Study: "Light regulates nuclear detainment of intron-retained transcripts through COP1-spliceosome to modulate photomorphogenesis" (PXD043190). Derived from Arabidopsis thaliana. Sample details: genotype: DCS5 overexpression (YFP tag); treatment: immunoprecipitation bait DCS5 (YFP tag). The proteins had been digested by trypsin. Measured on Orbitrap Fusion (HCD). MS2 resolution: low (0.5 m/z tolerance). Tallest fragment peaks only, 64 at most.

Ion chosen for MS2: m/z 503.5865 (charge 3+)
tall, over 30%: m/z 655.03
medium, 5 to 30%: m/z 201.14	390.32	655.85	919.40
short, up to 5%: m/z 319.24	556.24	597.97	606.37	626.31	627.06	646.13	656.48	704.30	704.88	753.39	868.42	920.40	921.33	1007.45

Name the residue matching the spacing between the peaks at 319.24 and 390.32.
The gap comes to 71.08. The residue that fits is alanine (A), residue mass 71.04.

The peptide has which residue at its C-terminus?
Residue: arginine (R).

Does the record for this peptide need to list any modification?
No, nothing to report.

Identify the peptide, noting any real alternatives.
TVGGGIRDFTDASGR (confidence 99%)

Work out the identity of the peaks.
655.03 [y13^2]; 390.32 [y4]; 201.14 [b2]; 626.31 [y12^2]; 606.37 [y6]; 868.42 [y8]; 753.39 [y7]; 319.24 [y3]

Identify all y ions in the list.
y3, y4, y6, y7, y8, y12 and y13.

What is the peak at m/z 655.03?
You are looking at y13^2 at m/z 655.03, which corresponds to the last 13 residues (GGGIRDFTDASGR), charge 2+.

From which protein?
Imidazole glycerol phosphate synthase hisHF, chloroplastic (HISN4, Q9SZ30), residues 372 to 386; number of other genes with the same peptide: 2.